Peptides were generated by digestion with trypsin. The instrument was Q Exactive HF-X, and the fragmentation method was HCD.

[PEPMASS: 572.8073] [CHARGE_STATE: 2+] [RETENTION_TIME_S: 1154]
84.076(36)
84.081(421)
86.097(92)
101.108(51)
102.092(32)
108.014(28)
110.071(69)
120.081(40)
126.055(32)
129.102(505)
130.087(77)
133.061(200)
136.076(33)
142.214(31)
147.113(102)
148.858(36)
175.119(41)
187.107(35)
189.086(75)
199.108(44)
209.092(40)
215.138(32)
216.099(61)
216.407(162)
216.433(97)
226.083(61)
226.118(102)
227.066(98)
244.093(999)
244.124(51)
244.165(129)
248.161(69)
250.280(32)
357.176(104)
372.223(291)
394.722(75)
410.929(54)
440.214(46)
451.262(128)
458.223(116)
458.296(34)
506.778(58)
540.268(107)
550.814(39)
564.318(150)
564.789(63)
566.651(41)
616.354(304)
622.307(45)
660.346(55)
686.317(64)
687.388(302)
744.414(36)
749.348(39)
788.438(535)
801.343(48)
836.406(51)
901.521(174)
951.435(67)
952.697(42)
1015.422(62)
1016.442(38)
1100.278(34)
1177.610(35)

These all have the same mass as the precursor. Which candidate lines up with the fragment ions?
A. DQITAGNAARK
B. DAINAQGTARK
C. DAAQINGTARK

Which one? A, DQITAGNAARK.

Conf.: secure, 99%
Peak labels: 244.093 = b(2); 788.438 = y(8); 129.102 = y(1)-H2O; 84.081 = imm. K-NH3; 616.354 = y(6); 687.388 = y(7); 901.521 = y(9); 451.262 = y(9)(2+); 458.223 = b(4); 357.176 = b(3); 147.113 = y(1); 227.066 = b(2)-NH3; 86.097 = imm. L/I; 130.087 = y(1)-NH3; 394.722 = y(8)(2+); 226.083 = b(2)-H2O; 216.099 = a(2); 506.778 = y(10)-NH3(2+); 101.108 = imm. K; 440.214 = b(4)-H2O; 215.138 = IT internal